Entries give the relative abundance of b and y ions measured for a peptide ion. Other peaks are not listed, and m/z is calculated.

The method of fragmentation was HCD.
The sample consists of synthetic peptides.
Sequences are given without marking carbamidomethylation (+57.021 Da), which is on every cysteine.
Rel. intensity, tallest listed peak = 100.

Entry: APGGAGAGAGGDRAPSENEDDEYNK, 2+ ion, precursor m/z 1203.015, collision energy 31
226.119|16% b3+
261.156|67% y2+
283.140|36% b4+
354.177|17% b5+
424.219|54% y3+
482.236|14% b7+
539.257|18% b8+
553.262|56% y4+
667.316|15% b10+
668.289|49% y5+
783.316|26% y6+
839.364|30% b12+
926.888|13% b21++
991.410|38% b22++
995.465|29% b13+
1026.401|47% y8+
1066.502|27% b14+
1072.941|14% b23++
1090.460|23% y22++
1118.970|100% y23++
1129.963|36% b24++
1167.497|47% y24++
1339.528|12% y11+
1379.630|28% b17+
1566.667|22% y13+
1622.715|16% b19+
1738.715|14% y15+
1795.737|14% y16+

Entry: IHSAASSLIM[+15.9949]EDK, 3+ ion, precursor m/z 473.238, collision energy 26
147.113|4% y1+
251.150|13% b2+
262.140|10% y2+
269.613|3% y4++
284.148|1% b6++
326.155|22% y5++
327.664|1% b7++
338.182|4% b3+
382.697|9% y6++
384.206|2% b8++
391.182|10% y3+
409.219|7% b4+
426.213|2% y7++
480.257|22% b5+
538.218|77% y4+
567.289|11% b6+
636.300|47% b12++
651.302|100% y5+
654.321|31% b7+
764.386|16% y6+
767.405|19% b8+
851.418|6% y7+
880.489|2% b9+
938.450|2% y8+

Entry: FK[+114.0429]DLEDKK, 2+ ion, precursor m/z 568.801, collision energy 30
147.113|21% y1+
275.208|54% y2+
495.267|34% y7++
505.241|14% b3+
519.277|12% y4+
618.325|7% b4+
632.361|20% y5+
747.388|100% y6+
862.394|25% b6+
989.526|15% y7+
990.489|13% b7+

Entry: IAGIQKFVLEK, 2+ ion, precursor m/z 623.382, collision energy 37
147.113|51% y1+
185.128|51% b2+
242.150|100% b3+
276.155|32% y2+
355.234|7% b4+
389.239|39% y3+
446.269|4% y7++
483.293|4% b5+
488.308|32% y4+
502.811|8% y8++
531.321|29% y9++
566.840|46% y10++
611.388|5% b6+
635.376|43% y5+
758.456|16% b7+
763.471|39% y6+
857.524|20% b8+
891.530|30% y7+
970.608|4% b9+
1004.614|4% y8+
1061.635|23% y9+
1132.672|12% y10+

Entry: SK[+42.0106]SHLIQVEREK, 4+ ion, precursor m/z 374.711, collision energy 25
147.113|15% y1+
241.622|7% b4++
258.145|15% b2+
276.155|6% y2+
298.164|3% b5++
330.687|4% y5++
338.870|3% y8+++
384.556|16% y9+++
394.717|16% y6++
413.567|100% y10+++
432.257|3% y3+
450.577|3% b11+++
451.259|35% y7++
470.268|46% y11+++
482.236|14% b4+
507.801|17% y8++
561.299|14% y4+
576.330|4% y9++
595.320|9% b5+
619.846|2% y10++
660.367|21% y5+
708.404|4% b6+
788.426|12% y6+

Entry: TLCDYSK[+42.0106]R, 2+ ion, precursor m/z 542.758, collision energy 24
175.119|3% y1+
215.139|27% b2+
345.224|2% y2+
375.170|5% b3+
432.257|10% y3+
435.692|55% y6++
490.197|2% b4+
492.234|7% y7++
595.320|14% y4+
710.347|30% y5+
870.377|100% y6+
983.461|2% y7+

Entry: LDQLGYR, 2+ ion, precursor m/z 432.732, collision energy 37
175.119|79% y1+
229.118|24% b2+
338.182|11% y2+
357.177|12% b3+
395.204|100% y3+
508.288|60% y4+
527.282|2% b5+
636.346|52% y5+
751.373|55% y6+

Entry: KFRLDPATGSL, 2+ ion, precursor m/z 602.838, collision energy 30
132.102|34% y1+
219.134|48% y2+
276.155|8% y3+
377.203|12% y4+
414.740|12% b7++
465.256|32% y9++
493.775|31% b9++
537.291|63% b10++
545.293|55% y6+
660.383|100% b5+
757.436|6% b6+
828.473|35% b7+
929.520|17% b8+
986.542|26% b9+
1073.574|14% b10+
1076.573|8% y10+

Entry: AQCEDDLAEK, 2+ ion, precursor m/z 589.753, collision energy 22
147.113|4% y1+
200.103|60% b2+
276.155|4% y2+
347.193|5% y3+
360.134|11% b3+
460.277|3% y4+
489.176|3% b4+
490.205|20% y8++
554.235|13% y9++
575.304|3% y5+
604.203|1% b5+
690.330|8% y6+
719.230|1% b6+
819.373|17% y7+
832.314|2% b7+
903.351|2% b8+
979.404|100% y8+
1032.394|2% b9+